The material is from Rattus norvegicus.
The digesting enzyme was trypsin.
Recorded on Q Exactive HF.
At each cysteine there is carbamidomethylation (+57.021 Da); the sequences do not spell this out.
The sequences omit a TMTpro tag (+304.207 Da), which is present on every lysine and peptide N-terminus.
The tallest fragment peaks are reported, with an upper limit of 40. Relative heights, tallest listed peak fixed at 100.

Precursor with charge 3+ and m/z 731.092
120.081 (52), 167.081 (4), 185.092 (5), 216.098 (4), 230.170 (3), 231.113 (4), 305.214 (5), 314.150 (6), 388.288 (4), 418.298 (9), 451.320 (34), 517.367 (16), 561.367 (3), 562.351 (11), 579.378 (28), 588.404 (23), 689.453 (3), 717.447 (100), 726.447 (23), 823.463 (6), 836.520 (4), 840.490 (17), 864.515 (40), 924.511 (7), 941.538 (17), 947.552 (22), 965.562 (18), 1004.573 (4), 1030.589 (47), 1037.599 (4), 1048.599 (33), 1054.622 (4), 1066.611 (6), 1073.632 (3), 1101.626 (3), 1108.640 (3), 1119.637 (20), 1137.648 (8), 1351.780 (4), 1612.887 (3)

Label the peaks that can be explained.
451.320 is y1 +K, 579.378 is y2 +Q, 726.447 is y3 +F, 840.490 is y4 +N, 941.538 is y5 +T, 1054.622 is y6 +L, 418.298 is b1 +L, 517.367 is b2 +V, 588.404 is b3 +A, 717.447 is b4 +E, 864.515 is b5 +F, 965.562 is b6 +T, 1066.611 is b7 +T, 1137.648 is b8 +A, 1351.780 is b10 +LT, 1612.887 is b12 +NF, 561.367 is y2-H2O, 562.351 is y2-NH3, 823.463 is y4-NH3, 924.511 is y5-NH3, 1037.599 is y6-NH3, 1108.640 is y7-NH3, 947.552 is b6-H2O, 1048.599 is b7-H2O, 1119.637 is b8-H2O, 689.453 is a4, 836.520 is a5, 216.098 is int TN, 120.081 is immonium F, 305.214 is cleaved tag

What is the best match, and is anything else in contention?
LVAEFTTALTNFQK (confidence 99%)

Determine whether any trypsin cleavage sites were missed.
There are none.

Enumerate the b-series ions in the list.
b1, b2, b3, b4, b5, b6, b7, b8, b10 and b12.